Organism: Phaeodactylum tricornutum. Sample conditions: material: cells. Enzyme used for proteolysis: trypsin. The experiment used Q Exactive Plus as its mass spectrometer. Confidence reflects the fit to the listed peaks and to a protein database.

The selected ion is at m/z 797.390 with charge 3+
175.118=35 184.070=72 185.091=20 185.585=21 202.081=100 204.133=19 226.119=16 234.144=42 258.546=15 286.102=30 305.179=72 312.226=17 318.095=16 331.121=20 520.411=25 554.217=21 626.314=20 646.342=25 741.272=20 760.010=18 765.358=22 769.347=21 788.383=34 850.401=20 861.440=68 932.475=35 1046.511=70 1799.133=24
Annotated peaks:
| m/z | ion |
|---|---|
| 234.144 | y2 |
| 305.179 | y3 |
| 646.342 | y6 |
| 861.440 | y8 |
| 932.475 | y9 |
| 1046.511 | y10 |
| 202.081 | b2 |
| 331.121 | b3 |
| 765.358 | b15²⁺ |
| 184.070 | b2-H2O |
Ranked matches:
1. [Carbamidomethyl]-SGEGTTLVDKNNANANTNNLASK | about even
Observed mass: 2389.148 Da